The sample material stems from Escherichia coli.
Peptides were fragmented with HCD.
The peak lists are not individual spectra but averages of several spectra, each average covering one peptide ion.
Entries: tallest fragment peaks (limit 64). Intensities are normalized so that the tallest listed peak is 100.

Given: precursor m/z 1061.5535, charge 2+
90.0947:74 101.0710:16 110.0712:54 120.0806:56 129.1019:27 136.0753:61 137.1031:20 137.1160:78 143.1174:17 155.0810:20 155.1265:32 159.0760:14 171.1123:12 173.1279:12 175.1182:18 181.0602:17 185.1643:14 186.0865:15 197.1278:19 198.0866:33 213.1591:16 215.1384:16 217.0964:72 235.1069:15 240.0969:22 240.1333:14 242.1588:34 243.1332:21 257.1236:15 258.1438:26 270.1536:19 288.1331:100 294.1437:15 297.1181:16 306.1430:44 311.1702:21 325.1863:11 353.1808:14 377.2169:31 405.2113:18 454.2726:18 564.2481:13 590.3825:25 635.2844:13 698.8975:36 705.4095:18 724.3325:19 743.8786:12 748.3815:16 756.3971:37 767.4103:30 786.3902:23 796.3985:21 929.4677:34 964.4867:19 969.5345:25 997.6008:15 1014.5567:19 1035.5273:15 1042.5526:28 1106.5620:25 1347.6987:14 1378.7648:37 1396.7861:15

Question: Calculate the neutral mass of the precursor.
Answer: By the relation M = (m/z − 1.00728) × 2, M is 2121.092 Da.

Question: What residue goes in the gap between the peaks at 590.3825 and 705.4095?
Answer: Spacing 115.0270 -> aspartate (D), residue mass 115.0269.

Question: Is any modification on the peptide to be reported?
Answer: Yes (a heavy SILAC label on K17 and a heavy SILAC label on K21).

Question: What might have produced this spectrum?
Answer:
1) FSAVLEQGAIAAGSDDK[+8.0142]AIDK[+8.0142] | very strong, 99%

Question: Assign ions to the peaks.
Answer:
mz,ion
155.1265,y1 +K[+8.0142]
270.1536,y2 +D
454.2726,y4 +AI
590.3825,y5 +K[+8.0142]
705.4095,y6 +D
964.4867,y9 +GSD
1035.5273,y10 +A
1106.5620,y11 +A
1347.6987,y14 +GAI
235.1069,b2 +FS
306.1430,b3 +A
405.2113,b4 +V
137.1160,y1-H2O
217.0964,b2-H2O
288.1331,b3-H2O
377.2169,a4
240.1333,internal SAV-H2O
257.1236,internal QGA
258.1438,internal SAV
101.0710,Imm-Q
120.0806,Imm-F